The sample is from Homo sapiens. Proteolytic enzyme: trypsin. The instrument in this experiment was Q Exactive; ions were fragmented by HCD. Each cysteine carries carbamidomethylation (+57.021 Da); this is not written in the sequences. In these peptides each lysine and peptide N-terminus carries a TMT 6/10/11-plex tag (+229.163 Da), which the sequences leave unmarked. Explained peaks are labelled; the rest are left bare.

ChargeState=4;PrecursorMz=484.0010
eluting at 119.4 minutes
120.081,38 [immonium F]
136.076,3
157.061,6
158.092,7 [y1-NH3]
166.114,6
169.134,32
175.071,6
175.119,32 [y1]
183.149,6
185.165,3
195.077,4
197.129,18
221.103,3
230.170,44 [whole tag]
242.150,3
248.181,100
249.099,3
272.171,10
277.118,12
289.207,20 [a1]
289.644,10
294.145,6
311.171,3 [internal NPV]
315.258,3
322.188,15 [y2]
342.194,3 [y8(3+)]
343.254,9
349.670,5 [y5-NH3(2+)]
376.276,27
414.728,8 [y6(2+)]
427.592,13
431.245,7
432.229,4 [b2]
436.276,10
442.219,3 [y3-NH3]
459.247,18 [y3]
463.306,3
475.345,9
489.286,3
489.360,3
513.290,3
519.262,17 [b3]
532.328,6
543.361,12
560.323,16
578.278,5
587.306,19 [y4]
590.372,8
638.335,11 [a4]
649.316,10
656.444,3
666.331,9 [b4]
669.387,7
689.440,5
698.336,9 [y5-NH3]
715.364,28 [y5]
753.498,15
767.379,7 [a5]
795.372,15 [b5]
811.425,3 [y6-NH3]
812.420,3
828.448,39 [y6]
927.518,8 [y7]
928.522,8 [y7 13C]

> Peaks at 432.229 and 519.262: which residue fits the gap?
A residue mass of 87.032, that of serine (S), matches the observed gap of 87.033.

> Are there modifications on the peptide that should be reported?
No.

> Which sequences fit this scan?
SDSFENPVLQQHFR 99%
Likely also present: TTQHPLALLAR, charge 3, m/z 483.96; its peaks: y5 at 543.361, b3 at 560.323, y6 at 656.444, y7 at 753.498